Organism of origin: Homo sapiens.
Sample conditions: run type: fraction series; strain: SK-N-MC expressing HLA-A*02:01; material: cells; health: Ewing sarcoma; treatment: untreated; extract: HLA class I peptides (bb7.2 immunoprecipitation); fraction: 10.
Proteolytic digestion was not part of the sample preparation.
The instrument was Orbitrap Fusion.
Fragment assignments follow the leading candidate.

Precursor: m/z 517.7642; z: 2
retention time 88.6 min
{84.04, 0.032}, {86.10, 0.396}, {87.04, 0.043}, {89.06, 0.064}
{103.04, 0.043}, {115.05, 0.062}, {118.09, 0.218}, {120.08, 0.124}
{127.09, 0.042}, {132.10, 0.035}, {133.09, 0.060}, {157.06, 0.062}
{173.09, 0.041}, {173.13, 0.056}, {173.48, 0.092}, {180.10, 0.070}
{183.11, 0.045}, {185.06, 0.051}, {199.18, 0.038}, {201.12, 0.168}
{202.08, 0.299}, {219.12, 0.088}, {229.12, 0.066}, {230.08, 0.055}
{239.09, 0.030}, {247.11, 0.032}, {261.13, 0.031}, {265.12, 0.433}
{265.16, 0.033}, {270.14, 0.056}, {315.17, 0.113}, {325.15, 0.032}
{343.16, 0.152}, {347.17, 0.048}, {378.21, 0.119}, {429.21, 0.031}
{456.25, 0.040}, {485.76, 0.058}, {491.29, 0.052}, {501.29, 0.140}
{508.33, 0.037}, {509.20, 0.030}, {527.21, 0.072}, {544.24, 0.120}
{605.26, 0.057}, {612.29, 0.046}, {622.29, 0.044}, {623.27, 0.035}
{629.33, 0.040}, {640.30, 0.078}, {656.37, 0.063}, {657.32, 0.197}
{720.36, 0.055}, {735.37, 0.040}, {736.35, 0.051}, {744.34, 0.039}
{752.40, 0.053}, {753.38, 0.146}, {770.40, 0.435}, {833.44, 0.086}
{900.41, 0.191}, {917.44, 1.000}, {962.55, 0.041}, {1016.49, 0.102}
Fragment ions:
* 118.09 = y(1)
* 265.12 = y(2)
* 378.21 = y(3)
* 491.29 = y(4)
* 720.36 = y(6)
* 833.44 = y(7)
* 202.08 = b(2)
* 315.17 = b(3)
* 429.21 = b(4)
* 544.24 = b(5)
* 657.32 = b(6)
* 770.40 = b(7)
* 917.44 = b(8)
* 201.12 = y(2)-64
* 247.11 = y(2)-18
* 656.37 = y(6)-64
* 185.06 = b(2)-17
* 527.21 = b(5)-17
* 640.30 = b(6)-17
* 752.40 = b(7)-18
* 753.38 = b(7)-17
* 900.41 = b(8)-17
* 629.33 = a(6)
* 485.76 = precursor-64^2+
* 229.12 = internal DL
* 230.08 = internal ND
* 261.13 = internal LM[Oxidation]
* 343.16 = internal IND
* 456.25 = internal INDL
* 86.10 = imm. L/I
Top candidate: SNINDLLM[Oxidation]V
How sure: high
Not ruled out: -
Theoretical neutral mass: 1033.5114 Da
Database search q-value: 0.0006
From protein: Eukaryotic translation initiation factor 3 subunit F (EIF3F, O00303)
Protein positions: 329-337
Neutral mass: 1033.514 Da
Order not shown by the fragments: S1-N2